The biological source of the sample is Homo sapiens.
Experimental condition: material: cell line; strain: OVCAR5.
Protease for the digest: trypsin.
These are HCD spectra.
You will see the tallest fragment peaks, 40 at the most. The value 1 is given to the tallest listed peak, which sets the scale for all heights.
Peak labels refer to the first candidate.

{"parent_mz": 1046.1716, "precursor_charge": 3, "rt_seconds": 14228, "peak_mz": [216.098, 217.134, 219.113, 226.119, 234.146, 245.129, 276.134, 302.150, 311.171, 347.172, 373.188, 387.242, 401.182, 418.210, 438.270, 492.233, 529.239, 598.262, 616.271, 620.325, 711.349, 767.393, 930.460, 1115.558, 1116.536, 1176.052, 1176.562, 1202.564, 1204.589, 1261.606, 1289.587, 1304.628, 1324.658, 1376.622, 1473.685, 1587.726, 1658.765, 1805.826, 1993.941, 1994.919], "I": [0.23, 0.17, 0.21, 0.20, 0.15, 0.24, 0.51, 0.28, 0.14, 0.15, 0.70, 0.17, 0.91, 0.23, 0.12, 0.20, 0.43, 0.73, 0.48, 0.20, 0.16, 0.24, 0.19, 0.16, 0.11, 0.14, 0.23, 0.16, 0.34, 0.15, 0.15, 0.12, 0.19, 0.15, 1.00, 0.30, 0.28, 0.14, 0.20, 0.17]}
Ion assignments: 216.098 QS internal; 217.134 PF-CO internal; 219.113 AF internal; 226.119 a3+; 234.146 y2+; 245.129 PF internal; 276.134 FQ internal; 302.150 y5-NH3++; 347.172 AFQ internal; 373.188 a4+; 401.182 b4+; 418.210 AAFQ internal; 492.233 y4+; 529.239 b5+; 598.262 b6-H2O+; 616.271 b6+; 620.325 y5+; 711.349 b7-H2O+; 767.393 y6+; 930.460 y7+; 1115.558 y9+; 1176.052 y21++; 1176.562 y21++ isotope; 1202.564 y10+; 1204.589 y22++; 1289.587 y11+; 1304.628 y24++; 1376.622 y12+; 1473.685 y13+; 1587.726 y14+; 1658.765 y15+; 1805.826 y16+; 1993.941 y18+
Assignment: [-17.0265]-QAAFQSLGPFISTFANPSSSGQYFKEESK
Match confidence: secure, 99%
Molecular formula: C143H206N34O46
Theoretical neutral mass: 3135.4825 Da
Precursor error: +3.3 ppm
Species: Homo sapiens
Order taken from the database: Q1-F4, P9-I11, S12-T13, G21-Q22, S28-K29